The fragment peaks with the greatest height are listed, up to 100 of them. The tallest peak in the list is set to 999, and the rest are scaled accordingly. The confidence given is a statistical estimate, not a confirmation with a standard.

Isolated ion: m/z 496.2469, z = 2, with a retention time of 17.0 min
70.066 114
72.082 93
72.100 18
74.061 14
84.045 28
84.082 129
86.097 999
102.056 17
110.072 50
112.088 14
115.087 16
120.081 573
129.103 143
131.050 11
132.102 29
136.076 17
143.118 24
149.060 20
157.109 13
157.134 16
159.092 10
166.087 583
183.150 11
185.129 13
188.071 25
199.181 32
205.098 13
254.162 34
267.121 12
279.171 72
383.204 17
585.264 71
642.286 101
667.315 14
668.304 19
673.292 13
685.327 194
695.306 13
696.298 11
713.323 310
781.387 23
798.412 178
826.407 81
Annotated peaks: {"P immonium": 70.07, "E-H2O immonium": 84.05, "L/I immonium": 86.10, "E immonium": 102.06, "R-NH3 immonium": 112.09, "F immonium": 120.08, "internal AL-CO": 157.13, "y1": 166.09, "internal AL": 185.13, "b2": 254.16, "y2": 279.17, "b3": 383.20, "b5": 585.26, "b6": 642.29, "a7": 685.33, "b7-H2O": 695.31, "b7-NH3": 696.30, "b7": 713.32, "a8": 798.41, "b8": 826.41}
Call: RPESDGALF [confident, 99%]
Modifications: none
Calculated mass: 990.4771 Da
Precursor mass error: +2.2 ppm
Explained intensity: 82%
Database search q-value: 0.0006
Protein match: Putative Nitrite oxidoreductase, alpha subunit (NITMOv2_4538, A0A0K2GJY5)
Position in protein: 352-360
Protein's organism: Nitrospira moscoviensis
Precursor neutral mass: 990.479 Da

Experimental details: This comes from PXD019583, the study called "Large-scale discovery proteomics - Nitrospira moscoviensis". The sample material stems from Nitrospira moscoviensis. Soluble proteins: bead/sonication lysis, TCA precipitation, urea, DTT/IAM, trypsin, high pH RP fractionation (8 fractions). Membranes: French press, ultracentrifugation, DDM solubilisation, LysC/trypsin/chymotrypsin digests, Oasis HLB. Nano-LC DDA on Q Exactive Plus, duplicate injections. For digestion, chymotrypsin was used.